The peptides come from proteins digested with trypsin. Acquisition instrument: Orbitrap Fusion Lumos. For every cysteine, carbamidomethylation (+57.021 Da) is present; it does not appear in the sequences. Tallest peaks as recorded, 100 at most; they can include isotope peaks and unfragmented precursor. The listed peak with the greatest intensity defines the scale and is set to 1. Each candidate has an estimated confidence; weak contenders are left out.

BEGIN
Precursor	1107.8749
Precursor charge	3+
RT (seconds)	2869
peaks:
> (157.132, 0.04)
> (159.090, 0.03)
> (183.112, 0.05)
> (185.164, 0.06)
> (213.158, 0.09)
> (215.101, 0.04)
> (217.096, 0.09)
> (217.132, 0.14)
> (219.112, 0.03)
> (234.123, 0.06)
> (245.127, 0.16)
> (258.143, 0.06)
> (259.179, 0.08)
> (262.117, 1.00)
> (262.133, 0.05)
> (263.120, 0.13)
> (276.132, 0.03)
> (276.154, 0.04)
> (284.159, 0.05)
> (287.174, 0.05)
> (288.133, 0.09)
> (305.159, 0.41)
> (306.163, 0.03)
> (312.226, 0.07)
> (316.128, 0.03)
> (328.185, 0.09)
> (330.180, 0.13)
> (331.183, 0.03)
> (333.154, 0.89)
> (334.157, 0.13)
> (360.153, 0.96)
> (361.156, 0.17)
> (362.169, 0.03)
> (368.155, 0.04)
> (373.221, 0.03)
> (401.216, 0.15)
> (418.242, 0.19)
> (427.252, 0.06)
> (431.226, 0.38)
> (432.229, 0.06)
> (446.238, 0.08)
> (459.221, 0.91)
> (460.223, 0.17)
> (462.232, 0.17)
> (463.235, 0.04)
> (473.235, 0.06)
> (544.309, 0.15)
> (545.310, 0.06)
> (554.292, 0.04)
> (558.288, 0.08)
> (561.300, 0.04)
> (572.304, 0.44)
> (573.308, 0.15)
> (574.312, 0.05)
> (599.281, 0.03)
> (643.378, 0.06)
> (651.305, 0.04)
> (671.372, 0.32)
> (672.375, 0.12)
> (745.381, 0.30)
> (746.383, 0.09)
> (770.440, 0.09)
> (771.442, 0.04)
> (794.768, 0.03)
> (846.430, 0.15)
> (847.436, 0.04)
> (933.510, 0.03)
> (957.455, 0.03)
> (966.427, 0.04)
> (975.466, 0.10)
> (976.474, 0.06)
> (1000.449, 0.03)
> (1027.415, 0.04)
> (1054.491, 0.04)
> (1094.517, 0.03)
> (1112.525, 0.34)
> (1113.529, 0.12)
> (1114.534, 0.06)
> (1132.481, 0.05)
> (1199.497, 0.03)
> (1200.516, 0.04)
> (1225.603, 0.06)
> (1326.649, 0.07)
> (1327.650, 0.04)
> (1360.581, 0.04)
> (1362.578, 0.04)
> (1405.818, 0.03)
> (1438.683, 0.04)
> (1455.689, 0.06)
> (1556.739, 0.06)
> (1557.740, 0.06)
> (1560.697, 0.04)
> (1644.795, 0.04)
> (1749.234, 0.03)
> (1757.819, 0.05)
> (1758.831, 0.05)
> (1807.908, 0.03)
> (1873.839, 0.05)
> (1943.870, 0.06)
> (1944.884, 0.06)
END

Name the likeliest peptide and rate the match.
GGFAIPFDVIVVYADNSTETIHETPSVWEK [very high]

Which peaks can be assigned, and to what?
W immonium	159.090
a3	234.123
y2-H2O	258.143
b3	262.117
b3 isotope	263.120
int. GFA	276.132
y2	276.154
int. PSV	284.159
a4	305.159
a4 isotope	306.163
int. VIV	312.226
int. DVI	328.185
b4	333.154
b4 isotope	334.157
int. PFD	360.153
int. PFD isotope	361.156
int. FDV	362.169
int. HET	368.155
a5	418.242
int. DVIV	427.252
b5	446.238
int. PFDV	459.221
int. PFDV isotope	460.223
y3	462.232
y3 isotope	463.235
int. IPFD	473.235
y4	561.300
int. PFDVI	572.304
int. PFDVI isotope	573.308
int. PFDVI 2nd isotope	574.312
int. PSVWE	599.281
int. PFDVIV	671.372
int. PFDVIV isotope	672.375
y6	745.381
y6 isotope	746.383
y7	846.430
y7 isotope	847.436
y8-H2O	957.455
y8	975.466
y8 isotope	976.474
y9-H2O	1094.517
y9	1112.525
y9 isotope	1113.529
y9 2nd isotope	1114.534
y10	1225.603
y11	1326.649
y11 isotope	1327.650
y25(2+)	1438.683
y12	1455.689
y13	1556.739
y13 isotope	1557.740
y15	1757.819
y15 isotope	1758.831
y17	1943.870
y17 isotope	1944.884

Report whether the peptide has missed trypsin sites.
None were missed.

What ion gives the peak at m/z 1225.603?
m/z 1225.603 is y10: the last 10 residues (IHETPSVWEK), charge 1+.